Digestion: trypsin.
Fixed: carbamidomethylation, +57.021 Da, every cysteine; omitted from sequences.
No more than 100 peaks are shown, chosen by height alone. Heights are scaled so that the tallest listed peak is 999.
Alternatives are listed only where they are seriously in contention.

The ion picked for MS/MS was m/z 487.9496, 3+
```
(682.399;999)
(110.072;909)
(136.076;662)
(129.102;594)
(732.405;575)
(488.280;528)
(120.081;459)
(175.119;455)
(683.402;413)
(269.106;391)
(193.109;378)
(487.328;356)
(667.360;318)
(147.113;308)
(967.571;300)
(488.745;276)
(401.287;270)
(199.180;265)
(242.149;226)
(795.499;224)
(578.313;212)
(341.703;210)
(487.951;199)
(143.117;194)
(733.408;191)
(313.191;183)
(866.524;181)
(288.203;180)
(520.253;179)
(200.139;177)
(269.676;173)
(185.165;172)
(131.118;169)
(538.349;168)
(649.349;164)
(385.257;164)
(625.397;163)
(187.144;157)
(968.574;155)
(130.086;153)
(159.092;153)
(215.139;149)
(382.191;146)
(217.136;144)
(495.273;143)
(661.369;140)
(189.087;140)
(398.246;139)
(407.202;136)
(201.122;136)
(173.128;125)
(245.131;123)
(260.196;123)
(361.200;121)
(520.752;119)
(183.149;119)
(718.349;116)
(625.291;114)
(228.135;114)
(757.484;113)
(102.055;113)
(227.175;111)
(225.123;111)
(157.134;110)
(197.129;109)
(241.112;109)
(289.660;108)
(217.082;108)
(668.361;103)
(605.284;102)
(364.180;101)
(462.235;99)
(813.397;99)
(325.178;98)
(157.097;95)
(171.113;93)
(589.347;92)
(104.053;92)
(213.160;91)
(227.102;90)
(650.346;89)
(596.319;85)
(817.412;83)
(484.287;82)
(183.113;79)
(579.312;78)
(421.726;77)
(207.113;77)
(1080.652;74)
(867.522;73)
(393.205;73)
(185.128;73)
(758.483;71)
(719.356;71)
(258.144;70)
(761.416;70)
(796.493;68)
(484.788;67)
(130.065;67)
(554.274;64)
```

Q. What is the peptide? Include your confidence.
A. HMLITAIGSHIIR (prob. 99%)

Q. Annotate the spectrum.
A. 104.053 = immonium M, 110.072 = immonium H, 175.119 = y1, 241.112 = a2, 242.149 = int(AIG), 258.144 = int(IGS), 269.106 = b2, 269.676 = y4^2, 288.203 = y2, 289.660 = b5-H2O^2, 313.191 = y5^2, 325.178 = b6-H2O^2, 341.703 = y6^2, 364.180 = b3-H2O, 382.191 = b3, 398.246 = y7^2, 401.287 = y3, 484.287 = y9^2, 484.788 = y9^2 13C, 487.951 = prec^3, 495.273 = b4, 538.349 = y4, 578.313 = b5-H2O, 579.312 = b5-H2O 13C, 596.319 = b5, 649.349 = b6-H2O, 667.360 = b6, 668.361 = b6 13C, 682.399 = y6, 683.402 = y6 13C, 866.524 = y8, 867.522 = y8 13C, 967.571 = y9, 968.574 = y9 13C, 1080.652 = y10

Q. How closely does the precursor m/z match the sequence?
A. Expected m/z 487.9501; deviation -1.1 ppm.